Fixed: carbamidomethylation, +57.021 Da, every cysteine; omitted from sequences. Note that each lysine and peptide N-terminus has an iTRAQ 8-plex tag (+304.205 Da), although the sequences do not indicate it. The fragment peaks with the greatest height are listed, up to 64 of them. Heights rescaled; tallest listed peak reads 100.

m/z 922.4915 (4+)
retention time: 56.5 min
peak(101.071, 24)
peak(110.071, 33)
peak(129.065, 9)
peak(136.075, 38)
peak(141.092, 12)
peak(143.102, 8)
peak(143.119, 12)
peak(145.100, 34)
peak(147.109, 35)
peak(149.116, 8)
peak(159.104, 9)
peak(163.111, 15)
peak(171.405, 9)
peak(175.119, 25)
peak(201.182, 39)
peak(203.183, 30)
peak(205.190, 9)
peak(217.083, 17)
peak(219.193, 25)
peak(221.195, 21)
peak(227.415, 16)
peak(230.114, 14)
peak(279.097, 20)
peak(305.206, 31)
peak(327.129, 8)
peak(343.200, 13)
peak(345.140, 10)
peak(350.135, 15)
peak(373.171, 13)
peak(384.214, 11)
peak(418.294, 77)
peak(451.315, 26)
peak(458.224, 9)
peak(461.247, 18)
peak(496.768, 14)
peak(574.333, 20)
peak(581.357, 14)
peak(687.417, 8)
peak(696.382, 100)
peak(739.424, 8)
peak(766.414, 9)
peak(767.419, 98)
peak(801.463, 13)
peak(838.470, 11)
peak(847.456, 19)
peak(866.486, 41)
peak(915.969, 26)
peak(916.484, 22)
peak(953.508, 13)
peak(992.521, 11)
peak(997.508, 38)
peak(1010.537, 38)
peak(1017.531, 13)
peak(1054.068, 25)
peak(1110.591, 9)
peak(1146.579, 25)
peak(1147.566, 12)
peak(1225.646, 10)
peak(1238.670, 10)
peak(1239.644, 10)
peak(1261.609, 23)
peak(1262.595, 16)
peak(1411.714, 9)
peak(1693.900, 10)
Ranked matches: {"IYDAVSGIDTQIIYHKDESENLLSQAR": "near certain, 99%"}
Monoisotopic mass: 3685.9413 Da
Precursor error: -1.2 ppm
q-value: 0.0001
Source protein: Laminin subunit alpha-4 (LAMA4, A0A452FAG1)
Species: Capra hircus
Residues whose order the peaks leave open: I8-D9, T10-Q11, S19-E20, S24-A26
Identified fragments: 101.071 Q immonium, 110.071 H immonium, 136.075 Y immonium, 175.119 y1, 217.083 int. DT, 230.114 int. TQ, 279.097 int. YD, 327.129 int. DTQ-H2O, 345.140 int. DTQ, 350.135 int. YDA, 373.171 int. DAVS, 418.294 b1, 458.224 int. IDTQ, 461.247 y4, 574.333 y5, 581.357 b2, 687.417 y6, 696.382 b3, 739.424 a4, 767.419 b4, 801.463 y7, 847.456 y12++, 866.486 b5, 915.969 y13++, 953.508 b6, 992.521 b7-H2O, 997.508 y14++, 1010.537 b7, 1017.531 y9, 1054.068 y15++, 1110.591 y16++, 1146.579 y10, 1238.670 b9, 1261.609 y11, 1693.900 b13

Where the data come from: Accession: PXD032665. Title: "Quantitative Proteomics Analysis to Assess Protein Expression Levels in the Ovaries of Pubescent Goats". Sample origin: Capra hircus. Sample conditions: strain: Anhui white goat; material: ovary; itraq mix: prepubertal and pubertal ovaries. Peptides were generated by digestion with trypsin. Acquisition was done on Q Exactive HF.